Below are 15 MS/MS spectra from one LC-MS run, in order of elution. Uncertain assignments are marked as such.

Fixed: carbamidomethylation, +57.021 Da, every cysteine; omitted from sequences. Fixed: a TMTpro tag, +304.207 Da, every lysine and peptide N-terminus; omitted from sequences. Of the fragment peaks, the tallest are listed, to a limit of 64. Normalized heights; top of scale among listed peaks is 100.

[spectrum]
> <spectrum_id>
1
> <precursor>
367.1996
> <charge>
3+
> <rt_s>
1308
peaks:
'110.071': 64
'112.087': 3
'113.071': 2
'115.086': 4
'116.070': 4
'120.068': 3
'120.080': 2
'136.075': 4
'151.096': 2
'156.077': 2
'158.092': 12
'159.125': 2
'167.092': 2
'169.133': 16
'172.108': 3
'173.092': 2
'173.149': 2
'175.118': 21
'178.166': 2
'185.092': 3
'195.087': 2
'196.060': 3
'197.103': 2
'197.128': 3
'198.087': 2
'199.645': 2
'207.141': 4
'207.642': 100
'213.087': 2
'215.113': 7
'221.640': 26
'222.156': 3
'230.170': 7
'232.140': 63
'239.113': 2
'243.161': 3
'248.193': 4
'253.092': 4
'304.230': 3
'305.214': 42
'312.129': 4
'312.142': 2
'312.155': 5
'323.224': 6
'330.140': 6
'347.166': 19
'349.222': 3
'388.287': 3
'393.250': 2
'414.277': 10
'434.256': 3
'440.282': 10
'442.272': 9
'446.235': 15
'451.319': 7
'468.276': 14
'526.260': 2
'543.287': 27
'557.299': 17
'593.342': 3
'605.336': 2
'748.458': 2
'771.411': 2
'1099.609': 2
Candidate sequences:
- HDPVDGR, 0.99
Peaks accounted for: 110.071: imm. H, 112.087: imm. R-17, 158.092: y1-17, 169.133: internal PV-28, 175.118: y1, 185.092: internal DP-28, 197.128: internal PV, 213.087: internal DP, 215.113: y2-17, 221.640: b1^2+, 232.140: y2, 305.214: cleaved tag, 312.155: internal DPV, 330.140: y3-17, 347.166: y3, 414.277: a1, 442.272: b1, 446.235: y4, 526.260: y5-17, 543.287: y5, 557.299: b2

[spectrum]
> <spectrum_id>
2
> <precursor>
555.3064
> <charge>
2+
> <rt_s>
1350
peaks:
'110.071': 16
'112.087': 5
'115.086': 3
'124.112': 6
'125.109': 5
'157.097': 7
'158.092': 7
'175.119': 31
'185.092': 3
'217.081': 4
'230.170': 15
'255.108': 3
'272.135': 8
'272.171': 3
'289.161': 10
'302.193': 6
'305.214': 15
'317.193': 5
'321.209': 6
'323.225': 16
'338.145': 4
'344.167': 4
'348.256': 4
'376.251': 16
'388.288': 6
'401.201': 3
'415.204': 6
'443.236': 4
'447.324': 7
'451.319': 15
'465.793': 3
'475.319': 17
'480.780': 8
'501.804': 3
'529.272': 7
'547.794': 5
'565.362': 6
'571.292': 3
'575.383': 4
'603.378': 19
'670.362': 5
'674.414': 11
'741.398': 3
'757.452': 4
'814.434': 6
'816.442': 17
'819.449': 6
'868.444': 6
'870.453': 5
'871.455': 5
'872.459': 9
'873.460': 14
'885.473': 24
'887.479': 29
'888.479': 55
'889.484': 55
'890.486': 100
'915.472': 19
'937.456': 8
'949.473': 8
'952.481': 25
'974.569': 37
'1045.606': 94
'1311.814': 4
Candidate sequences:
- AVQAM[Oxidation]NR, 0.99
Peaks accounted for: 112.087: imm. R-17, 158.092: y1-17, 175.119: y1, 272.135: y2-17, 289.161: y2, 305.214: cleaved tag, 348.256: a1, 376.251: b1, 443.236: y4-64, 447.324: a2, 475.319: b2, 571.292: y5-64, 575.383: a3, 603.378: b3, 670.362: y6-64, 674.414: b4, 757.452: b5-64

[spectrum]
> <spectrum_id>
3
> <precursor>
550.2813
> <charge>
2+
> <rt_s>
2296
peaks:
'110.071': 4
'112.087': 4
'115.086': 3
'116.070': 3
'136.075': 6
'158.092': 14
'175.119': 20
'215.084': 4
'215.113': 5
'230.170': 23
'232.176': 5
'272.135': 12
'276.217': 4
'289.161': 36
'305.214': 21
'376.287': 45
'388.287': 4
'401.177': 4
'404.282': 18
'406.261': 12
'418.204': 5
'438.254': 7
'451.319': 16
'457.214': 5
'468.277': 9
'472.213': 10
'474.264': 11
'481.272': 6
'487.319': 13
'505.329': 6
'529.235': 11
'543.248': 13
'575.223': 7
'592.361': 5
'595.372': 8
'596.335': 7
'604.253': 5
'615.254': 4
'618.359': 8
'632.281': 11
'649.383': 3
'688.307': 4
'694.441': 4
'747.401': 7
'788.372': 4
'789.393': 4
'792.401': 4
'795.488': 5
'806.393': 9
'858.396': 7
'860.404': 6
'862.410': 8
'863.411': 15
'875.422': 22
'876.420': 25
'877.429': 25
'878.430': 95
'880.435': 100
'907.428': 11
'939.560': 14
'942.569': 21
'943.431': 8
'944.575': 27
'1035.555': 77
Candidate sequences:
- VM[Oxidation]MEGGR, 0.60
- VMM[Oxidation]EGGR, 0.35
Peaks accounted for (best match): 112.087: imm. R-17, 158.092: y1-17, 175.119: y1, 215.113: y2-17, 272.135: y3-17, 289.161: y3, 305.214: cleaved tag, 376.287: a1, 401.177: y4-17, 404.282: b1, 418.204: y4, 487.319: b2-64, 618.359: b3-64, 632.281: y6-64, 747.401: b4-64, 907.428: b6-18

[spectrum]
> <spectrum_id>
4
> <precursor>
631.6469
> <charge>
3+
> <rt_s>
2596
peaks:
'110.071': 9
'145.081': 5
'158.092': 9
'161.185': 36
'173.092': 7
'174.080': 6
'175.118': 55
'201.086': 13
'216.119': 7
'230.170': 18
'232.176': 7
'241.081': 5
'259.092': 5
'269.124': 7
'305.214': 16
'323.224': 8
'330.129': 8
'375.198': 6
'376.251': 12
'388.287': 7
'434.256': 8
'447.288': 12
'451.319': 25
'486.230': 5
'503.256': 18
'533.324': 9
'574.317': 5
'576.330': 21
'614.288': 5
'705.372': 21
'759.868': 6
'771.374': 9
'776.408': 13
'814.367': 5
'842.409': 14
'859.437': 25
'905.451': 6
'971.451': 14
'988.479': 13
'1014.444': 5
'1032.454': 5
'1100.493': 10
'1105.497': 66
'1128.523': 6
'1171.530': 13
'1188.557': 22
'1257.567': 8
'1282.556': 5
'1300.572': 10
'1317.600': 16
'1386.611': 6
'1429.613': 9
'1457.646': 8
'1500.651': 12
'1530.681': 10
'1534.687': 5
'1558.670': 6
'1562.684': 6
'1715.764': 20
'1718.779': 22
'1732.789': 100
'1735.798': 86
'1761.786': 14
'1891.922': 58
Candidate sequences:
- AAEEAEEAREQAER, 0.99
Peaks accounted for: 158.092: y1-17, 175.118: y1, 305.214: cleaved tag, 330.129: internal AEE, 375.198: y3, 376.251: b1, 447.288: b2, 486.230: y4-17, 503.256: y4, 576.330: b3, 614.288: y5-18, 705.372: b4, 759.868: b11^2+, 771.374: y6-17, 776.408: b5, 842.409: y7-17, 859.437: y7, 905.451: b6, 971.451: y8-17, 988.479: y8, 1100.493: y9-17, 1171.530: y10-17, 1188.557: y10, 1300.572: y11-17, 1317.600: y11, 1429.613: y12-17, 1500.651: y13-17

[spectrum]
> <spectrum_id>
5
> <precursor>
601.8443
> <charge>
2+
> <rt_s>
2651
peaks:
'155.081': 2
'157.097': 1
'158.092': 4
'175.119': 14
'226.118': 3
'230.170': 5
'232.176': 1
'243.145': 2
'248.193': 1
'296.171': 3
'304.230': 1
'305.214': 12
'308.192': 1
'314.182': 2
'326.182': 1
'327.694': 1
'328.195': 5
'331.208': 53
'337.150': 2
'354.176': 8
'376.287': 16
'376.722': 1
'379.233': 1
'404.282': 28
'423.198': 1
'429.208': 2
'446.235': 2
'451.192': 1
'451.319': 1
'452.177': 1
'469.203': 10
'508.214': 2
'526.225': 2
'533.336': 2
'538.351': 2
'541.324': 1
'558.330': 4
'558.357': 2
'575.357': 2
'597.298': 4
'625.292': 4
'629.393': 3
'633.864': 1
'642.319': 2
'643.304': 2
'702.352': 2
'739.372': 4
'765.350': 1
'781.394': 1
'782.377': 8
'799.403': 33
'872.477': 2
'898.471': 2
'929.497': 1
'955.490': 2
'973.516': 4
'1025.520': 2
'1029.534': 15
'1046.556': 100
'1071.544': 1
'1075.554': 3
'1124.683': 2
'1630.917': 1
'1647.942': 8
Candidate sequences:
- VPGAQDGVR, 0.99
Peaks accounted for: 155.081: internal PG, 157.097: internal GV, 158.092: y1-17, 175.119: y1, 226.118: internal PGA, 305.214: cleaved tag, 314.182: y3-17, 331.208: y3, 354.176: internal PGAQ, 376.287: a1, 404.282: b1, 429.208: y4-17, 446.235: y4, 469.203: internal PGAQD, 526.225: internal PGAQDG, 558.357: b3, 629.393: b4, 702.352: y7, 781.394: y8-18, 782.377: y8-17, 799.403: y8, 872.477: b6, 929.497: b7

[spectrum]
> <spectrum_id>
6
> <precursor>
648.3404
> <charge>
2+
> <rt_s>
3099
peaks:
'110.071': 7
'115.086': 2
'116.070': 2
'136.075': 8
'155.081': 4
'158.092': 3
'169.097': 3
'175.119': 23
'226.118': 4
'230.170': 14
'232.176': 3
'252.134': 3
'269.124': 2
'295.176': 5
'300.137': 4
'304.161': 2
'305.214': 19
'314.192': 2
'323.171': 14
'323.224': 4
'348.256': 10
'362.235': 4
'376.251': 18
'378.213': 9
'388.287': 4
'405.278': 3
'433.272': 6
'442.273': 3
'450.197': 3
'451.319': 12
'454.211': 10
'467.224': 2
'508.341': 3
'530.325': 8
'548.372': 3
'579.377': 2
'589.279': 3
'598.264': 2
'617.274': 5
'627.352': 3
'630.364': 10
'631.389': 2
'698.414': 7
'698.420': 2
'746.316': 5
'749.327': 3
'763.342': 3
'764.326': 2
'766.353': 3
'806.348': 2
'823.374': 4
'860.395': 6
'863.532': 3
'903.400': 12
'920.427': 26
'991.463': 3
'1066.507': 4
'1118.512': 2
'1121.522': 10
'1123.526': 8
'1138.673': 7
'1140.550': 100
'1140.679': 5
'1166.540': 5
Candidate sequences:
- APGPAMYER, 0.99
Peaks accounted for: 136.075: imm. Y, 158.092: y1-17, 175.119: y1, 226.118: internal GPA, 252.134: internal PGP, 300.137: internal PAM, 304.161: y2, 305.214: cleaved tag, 323.171: internal PGPA, 348.256: a1, 376.251: b1, 450.197: y3-17, 454.211: internal PGPAM, 467.224: y3, 530.325: b3, 598.264: y4, 617.274: internal PGPAMY, 698.414: b5, 749.327: y6-17, 766.353: y6, 806.348: y7-17, 823.374: y7, 903.400: y8-17, 920.427: y8

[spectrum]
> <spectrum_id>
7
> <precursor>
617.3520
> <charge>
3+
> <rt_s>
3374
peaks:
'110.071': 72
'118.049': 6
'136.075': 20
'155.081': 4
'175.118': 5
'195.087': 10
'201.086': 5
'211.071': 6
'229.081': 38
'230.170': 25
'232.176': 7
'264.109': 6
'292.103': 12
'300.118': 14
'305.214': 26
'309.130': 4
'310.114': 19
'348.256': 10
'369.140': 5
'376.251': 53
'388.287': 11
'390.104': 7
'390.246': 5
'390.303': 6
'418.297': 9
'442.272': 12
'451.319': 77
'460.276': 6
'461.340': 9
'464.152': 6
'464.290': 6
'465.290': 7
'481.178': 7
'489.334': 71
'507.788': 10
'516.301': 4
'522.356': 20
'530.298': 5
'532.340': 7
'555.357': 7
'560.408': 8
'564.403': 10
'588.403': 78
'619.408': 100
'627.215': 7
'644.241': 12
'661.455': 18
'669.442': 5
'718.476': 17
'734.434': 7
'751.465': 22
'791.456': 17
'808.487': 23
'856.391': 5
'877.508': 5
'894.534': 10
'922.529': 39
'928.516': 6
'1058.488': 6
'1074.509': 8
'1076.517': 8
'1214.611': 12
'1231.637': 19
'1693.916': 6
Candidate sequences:
- ALVYGNHGDPAK, 0.99
Peaks accounted for: 110.071: imm. H, 136.075: imm. Y, 195.087: internal HG, 305.214: cleaved tag, 309.130: internal GNH, 310.114: internal HGD, 348.256: a1, 376.251: b1, 451.319: y1, 461.340: a2, 489.334: b2, 522.356: y2, 530.298: b7^2+, 560.408: a3, 588.403: b3, 619.408: y3, 734.434: y4, 751.465: b4, 791.456: y5, 808.487: b5, 894.534: a6, 922.529: b6, 928.516: y6, 1214.611: b9-17, 1231.637: b9

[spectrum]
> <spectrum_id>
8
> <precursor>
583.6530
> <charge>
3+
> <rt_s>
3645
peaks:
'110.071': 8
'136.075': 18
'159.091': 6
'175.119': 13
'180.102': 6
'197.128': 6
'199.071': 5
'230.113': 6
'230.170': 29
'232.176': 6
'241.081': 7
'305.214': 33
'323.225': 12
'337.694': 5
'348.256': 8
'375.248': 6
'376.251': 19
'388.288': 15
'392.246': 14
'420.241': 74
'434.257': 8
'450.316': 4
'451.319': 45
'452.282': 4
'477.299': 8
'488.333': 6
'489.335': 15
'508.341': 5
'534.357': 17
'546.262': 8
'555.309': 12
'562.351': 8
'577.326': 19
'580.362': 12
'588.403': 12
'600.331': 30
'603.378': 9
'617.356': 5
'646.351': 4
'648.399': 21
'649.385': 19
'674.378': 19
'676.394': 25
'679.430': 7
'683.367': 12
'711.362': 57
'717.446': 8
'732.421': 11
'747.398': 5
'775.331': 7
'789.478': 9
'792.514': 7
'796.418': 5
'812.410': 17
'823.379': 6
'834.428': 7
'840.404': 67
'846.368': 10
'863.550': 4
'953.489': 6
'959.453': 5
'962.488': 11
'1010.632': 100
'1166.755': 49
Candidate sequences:
- SPQGLGASTAEISAR, 0.90
Peaks accounted for: 175.119: y1, 305.214: cleaved tag, 392.246: b1, 600.331: b3-17, 617.356: b3, 646.351: y6, 674.378: b4, 747.398: y7, 834.428: y8, 962.488: y10

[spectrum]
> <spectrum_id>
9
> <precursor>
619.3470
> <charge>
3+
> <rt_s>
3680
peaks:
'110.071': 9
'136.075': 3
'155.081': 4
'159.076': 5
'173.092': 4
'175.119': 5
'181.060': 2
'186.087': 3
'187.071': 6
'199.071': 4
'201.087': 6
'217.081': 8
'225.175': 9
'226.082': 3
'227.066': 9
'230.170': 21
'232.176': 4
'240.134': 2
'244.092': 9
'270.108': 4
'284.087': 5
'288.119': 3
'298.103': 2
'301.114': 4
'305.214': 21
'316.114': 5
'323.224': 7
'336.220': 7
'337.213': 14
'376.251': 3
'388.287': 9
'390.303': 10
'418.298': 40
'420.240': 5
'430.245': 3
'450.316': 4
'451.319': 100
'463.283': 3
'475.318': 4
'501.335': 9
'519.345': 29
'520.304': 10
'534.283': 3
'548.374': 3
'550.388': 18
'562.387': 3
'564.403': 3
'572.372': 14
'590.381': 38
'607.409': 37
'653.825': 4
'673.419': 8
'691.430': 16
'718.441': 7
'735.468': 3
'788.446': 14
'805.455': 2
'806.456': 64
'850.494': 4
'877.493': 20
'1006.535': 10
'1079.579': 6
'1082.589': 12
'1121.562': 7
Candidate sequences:
- ITATDAEDQGVK, 0.99
Peaks accounted for: 155.081: internal TA-18, 159.076: internal DA-28, 173.092: internal TA, 186.087: internal QG, 187.071: internal DA, 199.071: internal TD-18, 201.087: internal AE, 217.081: internal TD, 244.092: internal DQ, 270.108: internal ATD-18, 288.119: internal ATD, 298.103: internal DAE-18, 301.114: internal DQG, 305.214: cleaved tag, 316.114: internal DAE, 390.303: a1, 418.298: b1, 451.319: y1, 501.335: b2-18, 519.345: b2, 550.388: y2, 562.387: a3, 572.372: b3-18, 590.381: b3, 607.409: y3, 673.419: b4-18, 691.430: b4, 718.441: y4-17, 735.468: y4, 788.446: b5-18, 806.456: b5, 850.494: y5, 877.493: b6, 1006.535: b7, 1121.562: b8

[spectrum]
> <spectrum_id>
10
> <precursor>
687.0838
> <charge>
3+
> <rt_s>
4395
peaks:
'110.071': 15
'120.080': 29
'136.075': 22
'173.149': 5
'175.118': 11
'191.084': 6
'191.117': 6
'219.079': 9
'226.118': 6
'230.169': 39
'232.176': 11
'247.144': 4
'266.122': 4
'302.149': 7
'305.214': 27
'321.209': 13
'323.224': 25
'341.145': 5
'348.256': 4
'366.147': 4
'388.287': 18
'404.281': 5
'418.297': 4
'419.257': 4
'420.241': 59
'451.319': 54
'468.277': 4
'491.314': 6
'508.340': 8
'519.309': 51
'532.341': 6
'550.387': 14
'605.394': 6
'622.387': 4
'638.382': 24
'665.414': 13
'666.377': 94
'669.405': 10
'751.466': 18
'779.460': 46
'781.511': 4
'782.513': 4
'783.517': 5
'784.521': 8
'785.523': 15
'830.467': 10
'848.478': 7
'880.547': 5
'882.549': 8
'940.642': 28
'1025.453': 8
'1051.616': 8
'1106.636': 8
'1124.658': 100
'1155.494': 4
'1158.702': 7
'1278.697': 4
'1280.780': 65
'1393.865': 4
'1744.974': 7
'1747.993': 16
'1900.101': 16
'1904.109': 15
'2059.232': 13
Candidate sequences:
- DVFIPQDGKK, 0.98
Peaks accounted for: 120.080: imm. F, 226.118: internal PQ, 247.144: internal VF, 305.214: cleaved tag, 341.145: internal PQD, 420.241: b1, 451.319: y1, 491.314: a2, 519.309: b2, 638.382: a3, 666.377: b3, 751.466: a4, 779.460: b4, 830.467: internal PQDGK, 940.642: y3, 1280.780: y6, 1393.865: y7, 2059.232: parent

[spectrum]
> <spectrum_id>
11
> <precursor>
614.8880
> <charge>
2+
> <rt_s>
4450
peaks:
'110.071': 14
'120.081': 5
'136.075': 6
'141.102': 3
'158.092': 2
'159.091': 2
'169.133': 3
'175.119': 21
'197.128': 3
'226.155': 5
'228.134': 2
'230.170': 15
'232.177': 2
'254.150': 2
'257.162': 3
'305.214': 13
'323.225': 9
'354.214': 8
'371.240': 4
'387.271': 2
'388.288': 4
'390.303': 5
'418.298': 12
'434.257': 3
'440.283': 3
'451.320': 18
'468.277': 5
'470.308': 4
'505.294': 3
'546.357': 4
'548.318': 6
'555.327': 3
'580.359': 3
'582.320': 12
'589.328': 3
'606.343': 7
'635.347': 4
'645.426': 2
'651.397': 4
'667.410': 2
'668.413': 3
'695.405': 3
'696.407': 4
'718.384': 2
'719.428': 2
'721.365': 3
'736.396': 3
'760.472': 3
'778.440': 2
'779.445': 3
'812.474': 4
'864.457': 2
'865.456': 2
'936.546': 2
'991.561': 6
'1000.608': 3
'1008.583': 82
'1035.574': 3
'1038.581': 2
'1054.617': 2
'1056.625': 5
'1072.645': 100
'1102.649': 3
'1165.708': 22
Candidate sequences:
- LQVNVPVR, 0.90
Peaks accounted for: 158.092: y1-17, 175.119: y1, 257.162: y2-17, 305.214: cleaved tag, 354.214: y3-17, 371.240: y3, 390.303: a1, 418.298: b1, 470.308: y4, 546.357: b2, 645.426: b3

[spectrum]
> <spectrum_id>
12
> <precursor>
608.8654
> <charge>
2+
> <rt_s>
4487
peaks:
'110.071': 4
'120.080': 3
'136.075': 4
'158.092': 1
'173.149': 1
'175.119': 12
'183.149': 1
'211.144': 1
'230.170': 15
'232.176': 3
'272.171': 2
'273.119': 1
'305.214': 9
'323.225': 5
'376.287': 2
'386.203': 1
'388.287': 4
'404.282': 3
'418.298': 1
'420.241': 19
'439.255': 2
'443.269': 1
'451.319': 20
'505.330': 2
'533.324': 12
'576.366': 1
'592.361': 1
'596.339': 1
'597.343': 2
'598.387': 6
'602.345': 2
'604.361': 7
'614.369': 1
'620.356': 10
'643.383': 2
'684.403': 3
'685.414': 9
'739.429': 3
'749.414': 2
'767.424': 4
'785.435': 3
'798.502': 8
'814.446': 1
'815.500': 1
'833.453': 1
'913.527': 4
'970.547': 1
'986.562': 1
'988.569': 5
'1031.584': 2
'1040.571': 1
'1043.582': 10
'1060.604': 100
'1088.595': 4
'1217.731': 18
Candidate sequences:
- VEAPLLDR, 0.90
Peaks accounted for: 158.092: y1-17, 175.119: y1, 273.119: y2-17, 305.214: cleaved tag, 376.287: a1, 386.203: y3-17, 404.282: b1, 505.330: a2, 533.324: b2, 576.366: a3, 596.339: y5-17, 604.361: b3, 684.403: y6

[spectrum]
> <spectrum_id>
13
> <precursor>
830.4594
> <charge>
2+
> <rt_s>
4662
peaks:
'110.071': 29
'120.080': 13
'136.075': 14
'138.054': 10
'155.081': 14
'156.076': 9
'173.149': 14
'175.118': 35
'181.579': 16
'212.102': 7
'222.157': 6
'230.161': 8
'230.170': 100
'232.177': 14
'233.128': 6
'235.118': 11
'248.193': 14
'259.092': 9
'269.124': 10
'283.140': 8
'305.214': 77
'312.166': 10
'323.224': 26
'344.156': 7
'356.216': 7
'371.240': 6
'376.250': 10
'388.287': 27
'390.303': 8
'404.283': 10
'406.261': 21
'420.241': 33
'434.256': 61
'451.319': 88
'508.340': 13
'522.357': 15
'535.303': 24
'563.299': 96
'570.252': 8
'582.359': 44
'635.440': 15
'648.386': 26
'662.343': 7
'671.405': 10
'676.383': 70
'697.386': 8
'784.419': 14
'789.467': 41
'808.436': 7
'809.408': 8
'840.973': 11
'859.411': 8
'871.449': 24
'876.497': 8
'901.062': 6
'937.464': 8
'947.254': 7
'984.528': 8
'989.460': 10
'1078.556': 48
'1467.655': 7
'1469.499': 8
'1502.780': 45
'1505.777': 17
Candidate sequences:
- EELLSSDMK, 0.99
Peaks accounted for: 305.214: cleaved tag, 356.216: internal ELL, 406.261: a1, 434.256: b1, 451.319: y1, 535.303: a2, 563.299: b2, 582.359: y2, 648.386: a3, 676.383: b3, 697.386: y3, 784.419: y4, 789.467: b4, 871.449: y5, 876.497: b5, 984.528: y6, 1078.556: b7

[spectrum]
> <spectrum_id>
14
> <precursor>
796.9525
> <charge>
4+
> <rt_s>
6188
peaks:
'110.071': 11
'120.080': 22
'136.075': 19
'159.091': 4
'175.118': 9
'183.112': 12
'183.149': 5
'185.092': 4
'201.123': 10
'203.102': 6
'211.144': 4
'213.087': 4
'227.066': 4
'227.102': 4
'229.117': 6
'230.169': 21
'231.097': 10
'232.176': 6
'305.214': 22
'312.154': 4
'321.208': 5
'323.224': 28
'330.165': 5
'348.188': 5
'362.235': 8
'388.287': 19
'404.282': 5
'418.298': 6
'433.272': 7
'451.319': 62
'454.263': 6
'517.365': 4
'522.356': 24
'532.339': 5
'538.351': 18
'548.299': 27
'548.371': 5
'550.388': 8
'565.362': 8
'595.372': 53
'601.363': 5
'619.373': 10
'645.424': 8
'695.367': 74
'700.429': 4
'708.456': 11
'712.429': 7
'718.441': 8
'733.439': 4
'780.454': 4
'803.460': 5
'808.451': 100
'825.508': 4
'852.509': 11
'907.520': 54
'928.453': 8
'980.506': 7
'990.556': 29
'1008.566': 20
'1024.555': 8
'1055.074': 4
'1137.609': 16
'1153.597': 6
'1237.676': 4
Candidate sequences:
- GAVSVQQELDKESGALVDEVAK, 0.90
Peaks accounted for: 305.214: cleaved tag, 362.235: b1, 433.272: b2, 451.319: y1, 522.356: y2, 532.339: b3, 601.363: b4-18, 619.373: b4, 700.429: b5-18, 718.441: b5, 733.439: y4-17, 990.556: b13^2+

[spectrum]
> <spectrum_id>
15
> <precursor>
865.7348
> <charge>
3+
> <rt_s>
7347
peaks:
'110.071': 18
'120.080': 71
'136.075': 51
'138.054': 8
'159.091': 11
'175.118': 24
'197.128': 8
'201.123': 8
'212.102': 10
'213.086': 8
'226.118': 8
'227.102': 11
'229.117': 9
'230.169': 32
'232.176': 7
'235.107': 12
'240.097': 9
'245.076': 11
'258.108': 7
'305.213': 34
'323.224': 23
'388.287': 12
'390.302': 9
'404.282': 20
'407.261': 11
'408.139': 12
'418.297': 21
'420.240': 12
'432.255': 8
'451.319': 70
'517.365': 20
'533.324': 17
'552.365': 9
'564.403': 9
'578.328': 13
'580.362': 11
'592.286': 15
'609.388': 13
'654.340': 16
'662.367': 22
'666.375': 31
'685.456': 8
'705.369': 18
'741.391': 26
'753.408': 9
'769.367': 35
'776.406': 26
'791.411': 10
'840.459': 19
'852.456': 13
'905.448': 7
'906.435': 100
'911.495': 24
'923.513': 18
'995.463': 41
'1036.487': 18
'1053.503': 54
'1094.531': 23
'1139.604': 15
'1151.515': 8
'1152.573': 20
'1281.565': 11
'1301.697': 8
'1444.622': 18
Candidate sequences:
- DLEEDFVYEDMEALCGSLR, 0.99
Peaks accounted for: 120.080: imm. F, 136.075: imm. Y, 175.118: y1, 305.213: cleaved tag, 408.139: internal YED, 420.240: b1, 432.255: y4, 533.324: b2, 592.286: y5, 662.367: b3, 705.369: y6, 776.406: y7, 791.411: b4, 905.448: y8, 906.435: b5, 1036.487: y9, 1053.503: b6, 1151.515: y10, 1152.573: b7

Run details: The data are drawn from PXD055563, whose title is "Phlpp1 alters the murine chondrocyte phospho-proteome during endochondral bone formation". The sample was obtained from Mus musculus. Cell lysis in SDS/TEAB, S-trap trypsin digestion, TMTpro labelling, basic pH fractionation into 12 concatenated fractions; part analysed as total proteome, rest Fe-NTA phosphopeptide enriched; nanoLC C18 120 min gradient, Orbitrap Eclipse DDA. The peptides result from digestion with trypsin.